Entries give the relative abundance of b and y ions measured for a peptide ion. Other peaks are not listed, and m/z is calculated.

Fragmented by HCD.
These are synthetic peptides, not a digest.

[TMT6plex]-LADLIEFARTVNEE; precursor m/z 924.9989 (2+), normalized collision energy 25
[529.318, 999] "b3"
[851.472, 689] "b13^2+"
[1320.679, 320] "y11"
[343.254, 240] "b1"
[755.486, 220] "b5"
[965.469, 210] "y8"
[729.930, 180] "b11^2+"
[884.529, 180] "b6"
[414.291, 150] "b2"
[642.402, 150] "b4"
[1094.511, 150] "y9"
[786.951, 140] "b12^2+"
[391.146, 90] "y3"
[629.871, 90] "b9^2+"
[818.400, 90] "y7"
[1207.595, 90] "y10"
[1102.635, 80] "b8"
[1031.597, 70] "b7"
[680.395, 60] "b10^2+"
[1435.706, 50] "y12"

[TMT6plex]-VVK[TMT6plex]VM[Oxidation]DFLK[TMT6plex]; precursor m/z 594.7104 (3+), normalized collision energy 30
[636.428, 999] "y3"
[573.852, 932] "b6^2+"
[442.820, 333] "b4^2+"
[727.446, 333] "y8^2+"
[329.239, 266] "b1"
[376.276, 266] "y1"
[393.286, 200] "b3^2+"
[428.307, 200] "b2"
[489.360, 200] "y2"
[516.338, 200] "b5^2+"
[751.455, 200] "y4"
[647.386, 133] "b7^2+"
[677.912, 133] "y7^2+"
[703.928, 133] "b8^2+"
[898.491, 67] "y5"

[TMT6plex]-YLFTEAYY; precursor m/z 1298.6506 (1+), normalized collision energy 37
[393.234, 999] "b1"
[506.318, 799] "b2"
[883.476, 509] "b5"
[653.386, 450] "b3"
[754.434, 340] "b4"
[954.513, 130] "b6"
[345.145, 30] "y2"
[1117.577, 30] "b7"
[182.081, 20] "y1"

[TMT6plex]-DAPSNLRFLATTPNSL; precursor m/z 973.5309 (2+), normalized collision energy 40
[345.197, 999] "b1"
[416.234, 370] "b2"
[714.362, 250] "b5"
[430.230, 180] "y4"
[1601.865, 100] "y15"
[827.446, 90] "b6"
[600.319, 80] "b4"
[622.353, 70] "b9^2+"
[219.134, 60] "y2"
[1530.828, 60] "y14"
[657.872, 50] "b10^2+"
[333.177, 40] "y3"
[513.287, 40] "b3"
[708.396, 40] "b11^2+"
[758.920, 40] "b12^2+"
[531.277, 30] "y5"
[565.811, 30] "b8^2+"
[864.468, 30] "b14^2+"
[132.102, 20] "y1"
[983.547, 20] "b7"
[1119.616, 20] "y10"
[1130.616, 20] "b8"
[1232.700, 20] "y11"
[907.984, 10] "b15^2+"
[1314.737, 10] "b10"
[1516.832, 10] "b12"

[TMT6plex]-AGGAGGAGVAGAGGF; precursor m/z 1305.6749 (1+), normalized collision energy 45
[415.250, 999] "b3"
[600.330, 859] "b6"
[301.207, 769] "b1"
[358.229, 629] "b2"
[543.309, 609] "b5"
[486.287, 500] "b4"
[671.367, 490] "b7"
[728.389, 460] "b8"
[166.086, 190] "y1"
[223.108, 90] "y2"
[827.457, 70] "b9"
[280.129, 40] "y3"
[898.494, 20] "b10"

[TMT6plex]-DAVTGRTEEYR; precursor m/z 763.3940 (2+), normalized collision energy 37
[591.299, 999] "y10^2+"
[338.182, 799] "y2"
[175.119, 430] "y1"
[1188.606, 330] "b9"
[345.197, 300] "b1"
[515.303, 220] "b3"
[1351.669, 220] "b10"
[416.234, 180] "b2"
[467.225, 170] "y3"
[1059.563, 160] "b8"
[697.315, 150] "y5"
[594.807, 120] "b9^2+"
[616.350, 110] "b4"
[676.338, 110] "b10^2+"
[1181.591, 90] "y10"
[596.267, 60] "y4"
[673.372, 60] "b5"
[829.473, 60] "b6"
[530.285, 50] "b8^2+"
[910.438, 40] "y7"
[1011.485, 40] "y8"
[415.240, 30] "b6^2+"
[555.781, 30] "y9^2+"
[427.212, 20] "y6^2+"
[1110.554, 20] "y9"

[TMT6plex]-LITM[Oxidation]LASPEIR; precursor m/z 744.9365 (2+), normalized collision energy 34
[288.203, 999] "y2"
[343.254, 740] "b1"
[456.338, 407] "b2"
[175.119, 370] "y1"
[557.386, 148] "b3"
[514.298, 111] "y4"
[672.367, 111] "y6"
[704.421, 111] "b4"
[601.330, 74] "y5"
[785.452, 74] "y7"
[888.543, 74] "b6"
[975.575, 74] "b7"
[1033.535, 74] "y9"
[1201.670, 74] "b9"
[817.505, 37] "b5"
[1146.619, 37] "y10"